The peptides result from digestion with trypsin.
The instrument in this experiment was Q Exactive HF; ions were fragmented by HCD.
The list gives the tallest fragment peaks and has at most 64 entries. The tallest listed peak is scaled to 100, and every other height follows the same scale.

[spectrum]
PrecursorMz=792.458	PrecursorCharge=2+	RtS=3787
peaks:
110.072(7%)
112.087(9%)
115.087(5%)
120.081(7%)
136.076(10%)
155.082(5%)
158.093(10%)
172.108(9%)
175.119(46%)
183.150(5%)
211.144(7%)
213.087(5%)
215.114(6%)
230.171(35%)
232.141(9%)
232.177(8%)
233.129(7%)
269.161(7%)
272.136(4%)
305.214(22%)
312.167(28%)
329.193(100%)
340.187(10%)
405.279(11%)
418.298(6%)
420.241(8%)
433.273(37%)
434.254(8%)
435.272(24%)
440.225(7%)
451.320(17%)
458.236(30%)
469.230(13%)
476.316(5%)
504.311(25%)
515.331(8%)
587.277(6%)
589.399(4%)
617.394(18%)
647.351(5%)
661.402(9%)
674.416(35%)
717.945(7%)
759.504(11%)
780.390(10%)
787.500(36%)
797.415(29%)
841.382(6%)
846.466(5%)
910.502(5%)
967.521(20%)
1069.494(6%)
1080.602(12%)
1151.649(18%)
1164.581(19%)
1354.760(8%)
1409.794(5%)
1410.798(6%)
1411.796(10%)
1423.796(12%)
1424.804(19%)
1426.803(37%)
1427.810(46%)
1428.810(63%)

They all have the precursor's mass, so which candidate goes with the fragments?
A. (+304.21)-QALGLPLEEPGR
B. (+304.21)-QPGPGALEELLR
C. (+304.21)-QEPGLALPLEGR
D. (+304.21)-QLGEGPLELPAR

Answer: A, (+304.21)-QALGLPLEEPGR.

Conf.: 99%
Identified fragments: 112.09 [R-NH3 immonium] | 155.08 [int PG] | 158.09 [y1-NH3] | 175.12 [y1] | 183.15 [int LP-CO] | 211.14 [int LP] | 215.11 [y2-NH3] | 232.14 [y2] | 305.21 [whole tag] | 312.17 [y3-NH3] | 329.19 [y3] | 340.19 [int PLE] | 405.28 [a1] | 433.27 [b1] | 440.23 [y4-H2O] | 458.24 [y4] | 469.23 [int PLEE] | 476.32 [a2] | 504.31 [b2] | 587.28 [y5] | 589.40 [a3] | 617.39 [b3] | 674.42 [b4] | 759.50 [a5] | 780.39 [y7-NH3] | 787.50 [b5] | 797.42 [y7] | 910.50 [y8] | 967.52 [y9] | 1080.60 [y10] | 1151.65 [y11] | 1409.79 [b11] | 1410.80 [b11 isotope] | 1411.80 [b11 2nd isotope]
Probably co-isolated: (+304.21)-DFGC(+57.02)GVELINR/2 at m/z 792.41, with 515.33 [y4] | 841.38 [b5] | 1069.49 [b7] | 1164.58 [y10]